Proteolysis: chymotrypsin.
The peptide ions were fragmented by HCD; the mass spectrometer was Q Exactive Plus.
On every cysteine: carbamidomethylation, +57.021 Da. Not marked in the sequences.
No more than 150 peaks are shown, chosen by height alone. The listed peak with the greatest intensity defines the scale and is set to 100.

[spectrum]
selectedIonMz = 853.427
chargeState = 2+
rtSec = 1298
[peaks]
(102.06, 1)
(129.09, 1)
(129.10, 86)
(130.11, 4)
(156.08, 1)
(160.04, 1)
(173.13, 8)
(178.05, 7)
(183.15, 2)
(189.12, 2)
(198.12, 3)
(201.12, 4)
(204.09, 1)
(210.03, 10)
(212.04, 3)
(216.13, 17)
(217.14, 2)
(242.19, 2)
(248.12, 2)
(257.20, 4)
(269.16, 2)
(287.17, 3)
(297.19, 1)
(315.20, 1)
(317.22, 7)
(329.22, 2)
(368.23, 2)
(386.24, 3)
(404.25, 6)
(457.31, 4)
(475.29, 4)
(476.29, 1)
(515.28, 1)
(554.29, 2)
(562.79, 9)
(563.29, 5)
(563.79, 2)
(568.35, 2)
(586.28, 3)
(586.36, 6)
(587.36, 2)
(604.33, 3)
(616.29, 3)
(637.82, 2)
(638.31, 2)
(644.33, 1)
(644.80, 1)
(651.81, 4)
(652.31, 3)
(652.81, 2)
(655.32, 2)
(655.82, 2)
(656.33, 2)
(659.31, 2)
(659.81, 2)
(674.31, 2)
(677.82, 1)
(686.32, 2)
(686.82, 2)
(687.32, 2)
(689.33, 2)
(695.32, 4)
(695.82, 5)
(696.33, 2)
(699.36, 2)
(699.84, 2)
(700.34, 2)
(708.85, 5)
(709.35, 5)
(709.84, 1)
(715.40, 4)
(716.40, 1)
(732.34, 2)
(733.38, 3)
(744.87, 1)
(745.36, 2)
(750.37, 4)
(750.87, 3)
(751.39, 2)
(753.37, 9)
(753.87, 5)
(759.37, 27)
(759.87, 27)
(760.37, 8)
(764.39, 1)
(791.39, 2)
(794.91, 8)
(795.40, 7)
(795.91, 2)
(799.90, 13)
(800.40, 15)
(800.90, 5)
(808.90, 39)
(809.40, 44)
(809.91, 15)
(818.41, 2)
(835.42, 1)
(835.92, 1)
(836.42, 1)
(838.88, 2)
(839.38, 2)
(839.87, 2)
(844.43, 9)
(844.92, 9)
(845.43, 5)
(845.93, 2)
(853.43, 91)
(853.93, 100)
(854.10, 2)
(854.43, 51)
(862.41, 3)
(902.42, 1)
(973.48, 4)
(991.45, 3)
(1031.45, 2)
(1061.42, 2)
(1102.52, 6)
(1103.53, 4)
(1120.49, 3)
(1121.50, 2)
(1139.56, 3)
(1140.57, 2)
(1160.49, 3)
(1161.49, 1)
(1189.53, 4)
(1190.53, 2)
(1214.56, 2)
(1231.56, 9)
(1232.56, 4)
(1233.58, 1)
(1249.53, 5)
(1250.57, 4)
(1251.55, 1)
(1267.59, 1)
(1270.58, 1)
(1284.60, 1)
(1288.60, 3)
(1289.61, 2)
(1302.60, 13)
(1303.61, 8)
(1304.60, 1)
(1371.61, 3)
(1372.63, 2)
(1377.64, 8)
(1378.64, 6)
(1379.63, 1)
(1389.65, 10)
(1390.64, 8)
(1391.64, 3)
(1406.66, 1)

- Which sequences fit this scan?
  1. SLKKEEEEEEASKVA [99%]

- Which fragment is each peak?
  m/z 853.93: prec^2 M+1
m/z 853.43: prec^2
m/z 854.43: prec^2 M+2
m/z 809.40: b14^2 M+1
m/z 808.90: b14^2
m/z 759.87: b13^2 M+1
m/z 759.37: b13^2
m/z 216.13: internal SK
m/z 800.40: b14-NH3^2
m/z 809.91: b14^2 M+2
m/z 799.90: b14-H2O^2
m/z 1302.60: b11
m/z 1389.65: b12
m/z 844.43: b7
m/z 753.37: y13^2
m/z 1231.56: b10
m/z 173.13: a2
m/z 1303.61: b11 M+1
m/z 1390.64: b12 M+1
m/z 760.37: b13^2 M+2
m/z 1377.64: y12
m/z 317.22: y3
m/z 404.25: y4
m/z 586.36: b5
m/z 1102.52: b9
m/z 1378.64: y12 M+1
m/z 1249.53: y11
m/z 845.43: b7 M+1
m/z 753.87: y13^2 M+1
m/z 800.90: b14-NH3^2 M+1
m/z 695.82: b12^2 M+1
m/z 695.32: b12^2
m/z 257.20: internal KK
m/z 715.40: b6
m/z 750.37: b13-H2O^2
m/z 457.31: b4
m/z 1232.56: b10 M+1
m/z 475.29: y5
m/z 973.48: b8
m/z 651.81: b11^2
m/z 201.12: b2
m/z 750.87: b13-H2O^2 M+1
m/z 287.17: internal ASK
m/z 1371.61: b12-H2O
m/z 652.31: b11^2 M+1
m/z 1120.49: y10
m/z 198.12: internal SK-H2O
m/z 991.45: y9
m/z 604.33: y6
m/z 733.38: y7
m/z 862.41: y8
m/z 1391.64: b12 M+2
m/z 616.29: b10^2
m/z 386.24: y4-H2O
m/z 329.22: b3
m/z 269.16: internal ASK-H2O
m/z 1121.50: y10 M+1
m/z 686.32: b12-H2O^2
m/z 568.35: b5-H2O
m/z 189.12: y2
m/z 696.33: b12^2 M+2
m/z 686.82: b12-H2O^2 M+1
m/z 687.32: b12-H2O^2 M+2
m/z 217.14: internal SK M+1
m/z 652.81: b11^2 M+2
m/z 689.33: y12^2
m/z 1214.56: b10-NH3
m/z 242.19: internal LK
m/z 587.36: b5 M+1
m/z 745.36: y13-NH3^2 M+1
m/z 716.40: b6 M+1
m/z 1284.60: b11-H2O
m/z 297.19: internal SKV-H2O
m/z 515.28: internal KKEE
m/z 1379.63: y12 M+2
m/z 744.87: y13-NH3^2
m/z 102.06: Imm-E
m/z 315.20: internal SKV

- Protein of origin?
  Alpha-internexin (INA, Q16352), residues 445 to 459.

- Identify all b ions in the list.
  b2, b3, b4, b5, b6, b7, b8, b9, b10, b11, b12, b13 and b14.